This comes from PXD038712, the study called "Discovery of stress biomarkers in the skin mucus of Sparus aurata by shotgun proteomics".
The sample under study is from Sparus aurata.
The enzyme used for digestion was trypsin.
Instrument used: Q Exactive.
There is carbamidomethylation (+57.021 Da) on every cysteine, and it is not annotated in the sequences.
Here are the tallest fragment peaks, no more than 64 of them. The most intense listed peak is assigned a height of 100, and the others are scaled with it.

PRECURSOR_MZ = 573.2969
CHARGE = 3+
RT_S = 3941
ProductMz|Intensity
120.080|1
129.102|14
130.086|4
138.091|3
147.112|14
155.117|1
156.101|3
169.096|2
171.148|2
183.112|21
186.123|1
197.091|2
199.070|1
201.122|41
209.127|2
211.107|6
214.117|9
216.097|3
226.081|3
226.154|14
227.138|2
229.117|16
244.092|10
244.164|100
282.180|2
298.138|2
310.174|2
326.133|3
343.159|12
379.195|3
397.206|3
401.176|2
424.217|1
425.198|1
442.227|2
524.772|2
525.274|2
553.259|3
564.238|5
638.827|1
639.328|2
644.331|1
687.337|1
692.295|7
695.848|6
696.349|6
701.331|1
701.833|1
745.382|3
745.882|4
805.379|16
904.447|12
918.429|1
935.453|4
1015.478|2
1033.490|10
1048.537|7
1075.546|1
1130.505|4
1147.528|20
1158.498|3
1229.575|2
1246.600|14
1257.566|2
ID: EVVNEVLQYREDPK (99%)
Mods: none; Molecular formula: C75H120N20O26; Calculated monoisotopic mass: 1716.8683 Da; Precursor mass error: +0.4 ppm; Share of listed intensity explained: 68%; Cleavages seen: 8 of 13; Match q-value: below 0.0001; Protein: Periplakin (PPL, A0A671V0I1); Protein positions: 1291-1304; Neutral mass: 1716.869 Da
Identified fragments:
y2: 244.164
a2: 201.122
b2: 229.117
y1: 147.112
y2-H2O: 226.154
y1-H2O: 129.102
int VNE: 343.159
int NE: 244.092
int VN: 214.117
y8: 1048.537
b2-H2O: 211.107
y11 2+ iso1: 696.349
y11 2+: 695.848
int YRED: 564.238
y12 2+ iso1: 745.882
y7: 935.453
y1-NH3: 130.086
int NE-CO: 216.097
b5-H2O: 553.259
y12 2+: 745.382
int NE-H2O: 226.081
b3-H2O: 310.174
y10 2+ iso1: 639.328
y8 2+ iso1: 525.274
y8 2+: 524.772
int RED: 401.176
y2-NH3: 227.138
b4: 442.227
y10 2+: 638.827
y11-NH3 2+: 687.337
y5: 644.331
b4-H2O: 424.217
int VN-CO: 186.123
b4-NH3: 425.198
y7-NH3: 918.429